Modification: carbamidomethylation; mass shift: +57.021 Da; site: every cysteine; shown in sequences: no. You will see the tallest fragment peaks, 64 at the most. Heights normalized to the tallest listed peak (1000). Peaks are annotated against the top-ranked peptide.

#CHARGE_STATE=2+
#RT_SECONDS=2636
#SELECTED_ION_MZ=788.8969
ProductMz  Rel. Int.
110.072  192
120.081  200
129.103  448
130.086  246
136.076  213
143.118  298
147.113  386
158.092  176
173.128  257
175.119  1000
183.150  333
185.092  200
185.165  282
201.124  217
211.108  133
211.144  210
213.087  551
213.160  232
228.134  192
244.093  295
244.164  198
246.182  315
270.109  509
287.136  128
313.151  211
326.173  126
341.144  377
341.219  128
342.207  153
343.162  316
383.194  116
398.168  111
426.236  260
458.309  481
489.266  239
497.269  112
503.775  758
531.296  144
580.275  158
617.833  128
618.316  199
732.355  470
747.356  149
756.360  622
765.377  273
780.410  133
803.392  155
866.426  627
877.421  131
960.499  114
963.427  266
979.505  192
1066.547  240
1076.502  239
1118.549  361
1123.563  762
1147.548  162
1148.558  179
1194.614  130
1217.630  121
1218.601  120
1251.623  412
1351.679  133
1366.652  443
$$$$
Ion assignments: 147.113 is y1 | 246.182 is y2 | 489.266 is y4 | 618.316 is y5 | 765.377 is y6 | 866.426 is y7 | 979.505 is y8 | 1066.547 is y9 | 1123.563 is y10 | 1194.614 is y11 | 1251.623 is y12 | 1366.652 is y13 | 732.355 is y14^2+ | 211.144 is b2 | 326.173 is b3 | 383.194 is b4 | 129.103 is y1-18 | 130.086 is y1-17 | 580.275 is b7-18 | 183.150 is a2 | 244.093 is int(DGA) | 270.109 is int(PDG) | 341.144 is int(PDGA) | 343.162 is int(NEV) | 398.168 is int(PDGAG) | 120.081 is immonium F
Best hit: LPDGAGSITFENEVK
Probability: 0.99
PTMs: none | From protein: Cytochrome c biogenesis protein ResB (OGH68_21010, A0ABY6ICK6) | Species: Streptomyces peucetius | Measured neutral mass: 1575.779 Da | Residues whose order the peaks leave open: N12-E13

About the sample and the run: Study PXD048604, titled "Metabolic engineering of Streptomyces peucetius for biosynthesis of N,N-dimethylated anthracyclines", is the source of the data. organism=Streptomyces peucetius subsp. caesius. Peptides were generated by digestion with trypsin. Note that the data were acquired on Q Exactive HF with HCD fragmentation.